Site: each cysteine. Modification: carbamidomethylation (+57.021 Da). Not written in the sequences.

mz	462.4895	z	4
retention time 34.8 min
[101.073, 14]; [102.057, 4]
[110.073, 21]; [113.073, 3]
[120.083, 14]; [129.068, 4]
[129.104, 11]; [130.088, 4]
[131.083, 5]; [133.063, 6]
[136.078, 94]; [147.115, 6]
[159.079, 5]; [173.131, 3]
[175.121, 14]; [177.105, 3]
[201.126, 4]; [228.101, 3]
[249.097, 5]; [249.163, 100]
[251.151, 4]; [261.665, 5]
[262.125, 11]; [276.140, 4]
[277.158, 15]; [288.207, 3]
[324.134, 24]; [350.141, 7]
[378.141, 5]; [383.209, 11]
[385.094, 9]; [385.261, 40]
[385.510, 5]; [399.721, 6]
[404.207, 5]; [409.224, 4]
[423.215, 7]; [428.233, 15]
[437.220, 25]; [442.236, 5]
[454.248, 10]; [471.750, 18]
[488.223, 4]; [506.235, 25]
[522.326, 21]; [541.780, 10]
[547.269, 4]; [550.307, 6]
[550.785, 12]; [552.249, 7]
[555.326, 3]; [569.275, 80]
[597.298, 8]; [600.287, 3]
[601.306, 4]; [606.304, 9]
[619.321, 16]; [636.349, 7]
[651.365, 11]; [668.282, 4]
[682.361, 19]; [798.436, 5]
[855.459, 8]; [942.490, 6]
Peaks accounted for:
- y1, 175.121
- y2, 288.207
- y3, 385.261
- y4, 522.326
- y4²⁺, 261.665
- y5, 651.365
- y6, 798.436
- y6²⁺, 399.721
- y7, 855.459
- y7²⁺, 428.233
- y8, 942.490
- y8²⁺, 471.750
- y10²⁺, 550.785
- b2, 276.140
- b4, 506.235
- b5, 619.321
- y10-H2O²⁺, 541.780
- y11-NH3²⁺, 606.304
- b4-CH4SO, 442.236
- b5-H2O, 601.306
- int M[+15.9949]TE, 378.141
- immonium Q, 101.073
- immonium E, 102.057
- immonium H, 110.073
- immonium F, 120.083
Best hit: KM[+15.9949]TELQGTSGFEHPIR
Estimated probability: 99%
Mods: oxidation on M2
Precursor error: +13.3 ppm
Share of listed intensity explained: 35%
Protein's organism: Carnobacterium maltaromaticum
Observed mass: 1845.929 Da
Residues the ladder does not order: K1-M2, T3-E4, G7-T8

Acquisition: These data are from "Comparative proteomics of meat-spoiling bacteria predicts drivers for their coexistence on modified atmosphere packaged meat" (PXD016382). The sample: material: bacterial cells; medium: meat simulation medium; time: exponential growth phase. Digested with trypsin. Instrument: Q Exactive HF-X; fragmentation: HCD.